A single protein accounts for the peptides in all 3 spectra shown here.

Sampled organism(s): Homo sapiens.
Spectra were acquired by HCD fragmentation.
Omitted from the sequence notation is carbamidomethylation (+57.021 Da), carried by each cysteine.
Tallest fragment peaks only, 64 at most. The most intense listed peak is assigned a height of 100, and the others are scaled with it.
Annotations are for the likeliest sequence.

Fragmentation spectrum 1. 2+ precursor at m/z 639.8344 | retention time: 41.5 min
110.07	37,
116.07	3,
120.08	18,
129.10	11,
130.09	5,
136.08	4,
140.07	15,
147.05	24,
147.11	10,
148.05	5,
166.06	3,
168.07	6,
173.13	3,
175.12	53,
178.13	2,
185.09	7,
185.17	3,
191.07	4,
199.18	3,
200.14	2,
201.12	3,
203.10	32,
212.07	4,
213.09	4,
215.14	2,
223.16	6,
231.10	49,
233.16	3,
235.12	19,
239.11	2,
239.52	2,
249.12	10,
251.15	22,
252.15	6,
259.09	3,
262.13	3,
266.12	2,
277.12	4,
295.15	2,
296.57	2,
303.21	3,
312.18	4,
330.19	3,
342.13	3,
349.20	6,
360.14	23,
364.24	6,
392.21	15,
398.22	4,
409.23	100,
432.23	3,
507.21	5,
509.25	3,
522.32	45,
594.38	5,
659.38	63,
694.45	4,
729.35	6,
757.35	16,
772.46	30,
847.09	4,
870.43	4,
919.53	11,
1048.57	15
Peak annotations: 175.12 y1 +R | 312.18 y2 +H | 409.23 y3 +P | 522.32 y4 +L | 659.38 y5 +H | 330.19 y5++ | 772.46 y6 +L | 919.53 y7 +F | 1048.57 y8 +E | 231.10 b2 +TE | 360.14 b3 +E | 507.21 b4 +F | 757.35 b6 +LH | 870.43 b7 +L | 295.15 y2-NH3 | 392.21 y3-NH3 | 213.09 b2-H2O | 342.13 b3-H2O | 203.10 a2 | 223.16 internal-LH-CO | 235.12 internal-PH | 249.12 internal-EF-CO | 251.15 internal-LH | 259.09 internal-EE | 277.12 internal-EF | 364.24 internal-LHL | 398.22 internal-FLH | 110.07 imm. H | 120.08 imm. F
Best candidate: TEEFLHLPHR (0.99)

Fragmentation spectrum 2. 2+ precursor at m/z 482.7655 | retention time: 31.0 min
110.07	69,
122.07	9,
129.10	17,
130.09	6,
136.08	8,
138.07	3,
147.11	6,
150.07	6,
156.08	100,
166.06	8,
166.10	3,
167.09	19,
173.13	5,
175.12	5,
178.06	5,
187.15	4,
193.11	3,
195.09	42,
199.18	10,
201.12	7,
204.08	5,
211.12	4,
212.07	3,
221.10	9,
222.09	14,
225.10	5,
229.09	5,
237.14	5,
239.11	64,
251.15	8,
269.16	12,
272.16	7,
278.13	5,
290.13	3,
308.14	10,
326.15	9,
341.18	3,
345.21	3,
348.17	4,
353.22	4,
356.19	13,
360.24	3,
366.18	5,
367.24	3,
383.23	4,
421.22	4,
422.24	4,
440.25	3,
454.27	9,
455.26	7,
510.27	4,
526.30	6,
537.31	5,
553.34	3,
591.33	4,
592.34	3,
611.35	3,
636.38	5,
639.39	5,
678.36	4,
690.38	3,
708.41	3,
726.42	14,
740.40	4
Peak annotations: 156.08 y1 +H | 269.16 y2 +L | 356.19 y3 +S | 455.26 y4 +V | 526.30 y5 +A | 639.39 y6 +L | 726.42 y7 +S | 239.11 b2 +TH | 326.15 b3 +S | 510.27 b5 +LA | 138.07 y1-H2O | 251.15 y2-H2O | 708.41 y7-H2O | 221.10 b2-H2O | 308.14 b3-H2O | 421.22 b4-H2O | 591.33 b6-H2O | 678.36 b7-H2O | 211.12 a2 | 173.13 internal-SL-CO | 201.12 internal-SL | 225.10 internal-HS | 272.16 internal-SLA | 110.07 imm. H
Best candidate: THSLAVSLH (0.99)

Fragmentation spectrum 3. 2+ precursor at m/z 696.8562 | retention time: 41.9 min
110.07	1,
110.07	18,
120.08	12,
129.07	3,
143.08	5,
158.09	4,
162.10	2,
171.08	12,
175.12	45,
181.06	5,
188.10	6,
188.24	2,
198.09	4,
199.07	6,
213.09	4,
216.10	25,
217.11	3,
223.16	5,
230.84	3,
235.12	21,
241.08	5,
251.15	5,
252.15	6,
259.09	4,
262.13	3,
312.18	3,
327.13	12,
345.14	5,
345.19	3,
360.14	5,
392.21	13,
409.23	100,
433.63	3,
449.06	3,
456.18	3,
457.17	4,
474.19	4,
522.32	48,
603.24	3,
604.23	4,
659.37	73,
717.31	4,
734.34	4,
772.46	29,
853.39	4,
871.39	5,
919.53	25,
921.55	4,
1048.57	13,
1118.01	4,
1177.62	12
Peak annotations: 175.12 y1 +R | 312.18 y2 +H | 409.23 y3 +P | 522.32 y4 +L | 659.37 y5 +H | 772.46 y6 +L | 919.53 y7 +F | 1048.57 y8 +E | 1177.62 y9 +E | 216.10 b2 +NT | 345.14 b3 +E | 474.19 b4 +E | 734.34 b6 +FL | 871.39 b7 +H | 158.09 y1-NH3 | 392.21 y3-NH3 | 198.09 b2-H2O | 199.07 b2-NH3 | 327.13 b3-H2O | 456.18 b4-H2O | 603.24 b5-H2O | 604.23 b5-NH3 | 717.31 b6-NH3 | 853.39 b7-H2O | 188.10 a2 | 223.16 internal-LH-CO | 235.12 internal-PH | 241.08 internal-EE-H2O | 251.15 internal-LH | 259.09 internal-EE | 360.14 internal-TEE | 110.07 imm. H | 120.08 imm. F
Best candidate: NTEEFLHLPHR (0.99)

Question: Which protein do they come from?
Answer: Kelch repeat and BTB domain-containing protein 4 (KBTBD4, Q9NVX7).

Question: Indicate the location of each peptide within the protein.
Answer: NTEEFLHLPHR (195-205), TEEFLHLPHR (196-205), THSLAVSLH (266-274).

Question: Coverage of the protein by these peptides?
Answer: In residues: 20 of 534, or 4%.